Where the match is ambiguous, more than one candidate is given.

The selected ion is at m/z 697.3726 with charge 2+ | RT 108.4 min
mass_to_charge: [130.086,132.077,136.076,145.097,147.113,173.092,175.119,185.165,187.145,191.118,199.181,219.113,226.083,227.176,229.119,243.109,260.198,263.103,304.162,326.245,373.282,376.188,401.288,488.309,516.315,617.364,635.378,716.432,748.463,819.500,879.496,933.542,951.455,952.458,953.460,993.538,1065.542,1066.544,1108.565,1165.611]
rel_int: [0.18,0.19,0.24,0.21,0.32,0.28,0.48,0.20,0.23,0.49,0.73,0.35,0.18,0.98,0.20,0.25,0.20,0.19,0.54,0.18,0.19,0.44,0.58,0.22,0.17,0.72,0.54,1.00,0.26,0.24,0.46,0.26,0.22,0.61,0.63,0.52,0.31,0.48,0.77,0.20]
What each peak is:
147.113 y1 +K
260.198 y2 +I
373.282 y3 +L
488.309 y4 +D
635.378 y5 +F
748.463 y6 +I
819.500 y7 +A
933.542 y8 +N
219.113 b2 +FA
130.086 y1-NH3
617.364 y5-H2O
191.118 a2
376.188 IFD internal
ID: FANQNAIFDLIK (0.90)
Mods: none
Molecular formula: C65H100N16O18
Calculated mass: 1392.7402 Da
Precursor mass error: -6.8 ppm
Intensity explained: 29%
Bonds covered: 9 of 11
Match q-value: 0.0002
Protein match: DNA mismatch repair protein MutL (mutL, D5RD84)
Location: 298-309
Observed mass: 1392.731 Da
Residues the ladder does not order: F1-A2, N3-Q4

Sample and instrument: The specimen is from Fusobacterium nucleatum subsp. nucleatum ATCC 23726. Recorded for this sample: strain: ATCC 23726; material: cells; genome: NZ_CP028109.1. Enzyme: trypsin. Precursors were fragmented using HCD; instrument: Orbitrap Fusion.